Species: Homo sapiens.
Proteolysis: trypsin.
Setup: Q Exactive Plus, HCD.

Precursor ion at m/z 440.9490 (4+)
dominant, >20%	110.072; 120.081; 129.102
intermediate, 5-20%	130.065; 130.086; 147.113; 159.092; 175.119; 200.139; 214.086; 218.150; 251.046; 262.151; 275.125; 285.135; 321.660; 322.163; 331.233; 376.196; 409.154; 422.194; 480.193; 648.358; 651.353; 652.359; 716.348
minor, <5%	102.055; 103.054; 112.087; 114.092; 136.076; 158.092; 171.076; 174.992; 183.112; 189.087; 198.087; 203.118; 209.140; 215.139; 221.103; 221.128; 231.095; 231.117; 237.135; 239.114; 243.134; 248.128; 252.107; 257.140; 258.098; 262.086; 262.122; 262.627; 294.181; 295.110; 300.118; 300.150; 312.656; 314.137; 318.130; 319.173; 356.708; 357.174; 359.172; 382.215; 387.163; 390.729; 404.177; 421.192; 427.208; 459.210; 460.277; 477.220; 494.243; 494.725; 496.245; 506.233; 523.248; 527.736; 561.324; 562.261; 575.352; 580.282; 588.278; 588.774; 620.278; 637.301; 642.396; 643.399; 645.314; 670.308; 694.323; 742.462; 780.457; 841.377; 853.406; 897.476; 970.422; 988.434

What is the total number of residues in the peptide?
A total of 14 residues.

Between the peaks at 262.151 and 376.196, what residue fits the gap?
A gap of 114.045 fits asparagine (N), residue mass 114.043.

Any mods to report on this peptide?
Yes, the peptide bears oxidation on M2 and oxidation on M10.

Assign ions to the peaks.
y1 (175.119) | y2 (262.151) | y3 (376.196) | y7²⁺ (459.210) | y8²⁺ (527.736) | y10²⁺ (620.278) | b2 (295.110) | b3 (409.154) | y1-NH3 (158.092) | y3-NH3 (359.172) | y5-CH4SO (645.314) | y6-CH4SO (716.348) | y7-CH4SO (853.406) | y7-CH4SO²⁺ (427.208) | y10-CH4SO²⁺ (588.278) | H immonium (110.072) | R-NH3 immonium (112.087) | F immonium (120.081) | W immonium (159.092) | y10-CH4SO²⁺ isotope (588.774)

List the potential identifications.
FM(ox)NLANHHAM(ox)WNSR - 99%
Probable second peptide in the scan: FHHTFSTEIAK (3+), giving y1 (147.113) | y2 (218.150) | b2 (285.135) | y3 (331.233) | b3 (422.194) | y4 (460.277) | y5 (561.324) | y6 (648.358) | b5 (670.308)